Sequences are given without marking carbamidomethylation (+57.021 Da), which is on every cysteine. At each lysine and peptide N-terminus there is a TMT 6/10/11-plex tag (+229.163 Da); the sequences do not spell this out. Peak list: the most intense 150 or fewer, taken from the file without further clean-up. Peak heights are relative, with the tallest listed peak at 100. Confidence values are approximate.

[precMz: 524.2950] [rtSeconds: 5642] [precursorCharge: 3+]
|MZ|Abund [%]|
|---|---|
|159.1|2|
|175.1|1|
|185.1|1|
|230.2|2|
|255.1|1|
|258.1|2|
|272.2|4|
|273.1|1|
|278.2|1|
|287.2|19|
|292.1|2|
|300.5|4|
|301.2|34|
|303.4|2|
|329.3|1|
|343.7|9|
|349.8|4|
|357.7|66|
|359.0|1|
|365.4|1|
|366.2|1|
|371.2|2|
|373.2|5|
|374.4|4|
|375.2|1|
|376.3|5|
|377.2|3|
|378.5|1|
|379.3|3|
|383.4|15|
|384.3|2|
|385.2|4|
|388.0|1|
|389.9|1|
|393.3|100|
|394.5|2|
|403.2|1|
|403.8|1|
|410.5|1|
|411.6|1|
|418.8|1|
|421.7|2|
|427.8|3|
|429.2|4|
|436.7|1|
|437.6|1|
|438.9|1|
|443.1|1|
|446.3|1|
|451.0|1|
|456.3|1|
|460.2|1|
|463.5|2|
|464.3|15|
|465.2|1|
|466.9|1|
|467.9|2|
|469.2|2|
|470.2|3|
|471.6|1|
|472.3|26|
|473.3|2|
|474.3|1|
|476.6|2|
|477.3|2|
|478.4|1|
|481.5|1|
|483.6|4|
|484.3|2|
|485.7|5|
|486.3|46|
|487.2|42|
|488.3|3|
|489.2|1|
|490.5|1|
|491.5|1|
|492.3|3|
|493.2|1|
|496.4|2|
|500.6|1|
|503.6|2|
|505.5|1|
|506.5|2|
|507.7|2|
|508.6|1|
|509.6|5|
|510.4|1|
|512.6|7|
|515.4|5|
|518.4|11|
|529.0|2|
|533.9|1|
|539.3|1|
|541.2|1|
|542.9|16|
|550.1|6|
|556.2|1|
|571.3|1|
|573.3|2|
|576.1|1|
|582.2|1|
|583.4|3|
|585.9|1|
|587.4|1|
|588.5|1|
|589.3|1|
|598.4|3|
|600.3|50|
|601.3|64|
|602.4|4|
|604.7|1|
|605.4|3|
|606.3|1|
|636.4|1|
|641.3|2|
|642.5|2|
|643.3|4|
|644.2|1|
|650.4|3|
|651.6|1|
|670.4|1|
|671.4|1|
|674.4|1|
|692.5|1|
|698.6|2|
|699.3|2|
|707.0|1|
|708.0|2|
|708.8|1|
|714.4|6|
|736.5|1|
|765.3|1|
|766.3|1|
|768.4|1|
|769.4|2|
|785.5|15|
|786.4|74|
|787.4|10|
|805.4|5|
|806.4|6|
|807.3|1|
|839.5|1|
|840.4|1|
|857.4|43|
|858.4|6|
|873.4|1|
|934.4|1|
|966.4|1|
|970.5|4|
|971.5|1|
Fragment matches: 272.2 is y2+ | 373.2 is y3+ | 487.2 is y4+ | 600.3 is y5+ | 786.4 is y6+ | 857.4 is y7+ | 429.2 is y7++ | 970.5 is y8+ | 464.3 is b2+ | 601.3 is b3+ | 714.4 is b4+ | 357.7 is b4++ | 785.5 is b5+ | 393.3 is b5++ | 542.9 is b7++ | 650.4 is b9++ | 518.4 is parent-H2O+++ | 159.1 is immonium W | 465.2 is b2+ M+1 | 488.3 is y4+ M+1 | 602.4 is b3+ M+1 | 787.4 is y6+ M+1 | 858.4 is y7+ M+1
Rank 1: FSHLAWINTPR [0.99]
PTMs: only the fixed ones; Elemental formula: C71[13C]4H112N19[15N]O17; Calculated mass: 1569.8619 Da; Precursor error: +0.8 ppm; Share of listed intensity explained: 61%; Bonds covered: 8 of 10; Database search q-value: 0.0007; Measured neutral mass: 1569.863 Da; Peptide ends: one end was not made by the enzyme

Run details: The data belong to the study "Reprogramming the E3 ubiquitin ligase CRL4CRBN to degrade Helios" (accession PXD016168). In terms of species, the sample is from Homo sapiens. Experimental condition: run type: fraction series; strain: Jurkat; material: cells; health: T-cell acute lymphoblastic leukemia cell line; time: 4 hours; tmt channels: vehicle (DMSO) x3, ALV1 1 µM, ALV2 1 µM; fraction: 6. Peptides were produced with trypsin as the protease. How were the spectra acquired? On Orbitrap Fusion Lumos, using CID. Fragment masses are of low resolution, good to about 0.5 m/z.